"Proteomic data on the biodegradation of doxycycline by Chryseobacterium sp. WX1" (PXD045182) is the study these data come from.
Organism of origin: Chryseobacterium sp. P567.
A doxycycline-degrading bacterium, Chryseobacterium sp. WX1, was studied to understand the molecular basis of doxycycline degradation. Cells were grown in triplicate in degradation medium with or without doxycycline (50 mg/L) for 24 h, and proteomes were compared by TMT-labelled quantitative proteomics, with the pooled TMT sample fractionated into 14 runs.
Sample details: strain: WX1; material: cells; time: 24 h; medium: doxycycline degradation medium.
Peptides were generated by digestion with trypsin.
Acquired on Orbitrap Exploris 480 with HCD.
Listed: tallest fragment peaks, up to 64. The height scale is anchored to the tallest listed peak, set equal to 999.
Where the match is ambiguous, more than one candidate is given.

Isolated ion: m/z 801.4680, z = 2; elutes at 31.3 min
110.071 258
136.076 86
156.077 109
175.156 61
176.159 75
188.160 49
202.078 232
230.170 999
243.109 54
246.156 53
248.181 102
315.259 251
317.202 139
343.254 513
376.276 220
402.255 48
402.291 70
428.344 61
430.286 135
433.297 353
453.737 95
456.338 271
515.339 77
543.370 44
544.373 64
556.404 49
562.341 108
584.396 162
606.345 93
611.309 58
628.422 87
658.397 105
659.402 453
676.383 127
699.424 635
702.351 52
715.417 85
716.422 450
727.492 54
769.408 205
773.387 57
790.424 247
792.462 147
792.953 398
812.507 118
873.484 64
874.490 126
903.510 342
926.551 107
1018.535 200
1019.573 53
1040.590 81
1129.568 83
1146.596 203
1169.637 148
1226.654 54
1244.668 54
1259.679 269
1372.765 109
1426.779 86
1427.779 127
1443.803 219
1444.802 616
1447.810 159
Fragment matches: 376.276 -> y1 +K[TMT6plex]; 433.297 -> y2 +G; 562.341 -> y3 +E; 676.383 -> y4 +N; 790.424 -> y5 +N; 903.510 -> y6 +I; 1018.535 -> y7 +D; 1146.596 -> y8 +Q; 1259.679 -> y9 +L; 343.254 -> b1 +[TMT6plex]-L; 456.338 -> b2 +L; 584.396 -> b3 +Q; 699.424 -> b4 +D; 812.507 -> b5 +I; 926.551 -> b6 +N; 1040.590 -> b7 +N; 1169.637 -> b8 +E; 1226.654 -> b9 +G; 1129.568 -> y8-NH3; 315.259 -> a1; 428.344 -> a2; 556.404 -> a3; 792.462 -> parent-H2O^2+; 792.953 -> parent-NH3^2+; 230.170 -> cleaved tag
Leading candidate: [TMT6plex]-LLQDINNEGK[TMT6plex]
Estimated probability: 0.99
Modified residues: a TMT 6/10/11-plex tag on the N-terminus and a TMT 6/10/11-plex tag on K10
Calculated monoisotopic mass: 1600.9190 Da
Precursor error: +1.5 ppm
Explained intensity: 55%
Backbone bonds with an ion: 9 of 9
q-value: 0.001
Measured neutral mass: 1600.921 Da